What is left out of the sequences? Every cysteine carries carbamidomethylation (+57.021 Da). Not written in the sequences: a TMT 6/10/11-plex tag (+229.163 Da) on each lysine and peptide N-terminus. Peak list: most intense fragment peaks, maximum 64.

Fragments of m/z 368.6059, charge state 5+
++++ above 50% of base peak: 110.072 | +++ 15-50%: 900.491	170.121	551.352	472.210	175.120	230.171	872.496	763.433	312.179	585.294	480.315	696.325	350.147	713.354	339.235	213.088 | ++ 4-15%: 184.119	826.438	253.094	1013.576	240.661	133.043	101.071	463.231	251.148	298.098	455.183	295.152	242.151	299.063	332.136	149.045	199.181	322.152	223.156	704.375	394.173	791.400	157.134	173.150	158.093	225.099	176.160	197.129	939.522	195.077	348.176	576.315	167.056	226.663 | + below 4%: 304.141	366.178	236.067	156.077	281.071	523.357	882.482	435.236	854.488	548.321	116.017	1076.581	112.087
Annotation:
175.120,y1 +R
312.179,y2 +H
472.210,y3 +C
585.294,y4 +I
713.354,y5 +Q
826.438,y6 +L
939.522,y7 +L
1076.581,y8 +H
184.119,b1++ +H
480.315,b2 +L
240.661,b2++
551.352,b3 +A
763.433,b5 +PD
900.491,b6 +H
1013.576,b7 +L
158.093,y1-NH3
295.152,y2-NH3
455.183,y3-NH3
696.325,y5-NH3
882.482,b6-H2O
339.235,a1
523.357,a3
872.496,a6
213.088,PD internal
225.099,DH-CO internal
242.151,LQ internal
253.094,DH internal
298.098,CH internal
350.147,PDH internal
366.178,DHL internal
463.231,PDHL internal
576.315,PDHLL internal
704.375,PDHLLQ internal
101.071,imm(Q)
110.072,imm(H)
112.087,imm(R-NH3)
133.043,imm(C(cam))
230.171,cleaved tag
What it could be:
* HLAPDHLLQICHR | 0.99
Mods: only the fixed ones
Theoretical neutral mass: 1837.9936 Da
Precursor mass error: -0.3 ppm
Matched intensity: 81%
Bonds covered: 11 of 12
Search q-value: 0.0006
Source protein: PH-interacting protein (PHIP, Q8WWQ0)
Protein's organism: Homo sapiens
Measured neutral mass: 1837.993 Da
Order taken from the database: P4-D5

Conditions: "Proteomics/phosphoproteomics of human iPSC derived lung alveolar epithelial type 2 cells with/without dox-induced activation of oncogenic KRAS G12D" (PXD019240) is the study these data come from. The specimen is from Homo sapiens. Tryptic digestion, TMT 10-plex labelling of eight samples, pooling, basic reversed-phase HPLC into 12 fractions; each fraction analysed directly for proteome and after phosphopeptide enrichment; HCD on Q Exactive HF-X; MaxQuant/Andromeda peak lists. The sample: strain: iPSC line with NKX2-1 GFP and SFTPC tdTomato reporters; material: iPSC-derived alveolar epithelial type 2 cells; genotype: doxycycline-inducible KRAS G12D in AAVS1; extract: whole proteome; tmt mix: doxycycline vs vehicle. Peptides were produced with trypsin as the protease. Data were collected on Q Exactive HF-X. Processing: isotope clusters collapsed and converted to charge 1; other peaks left as measured.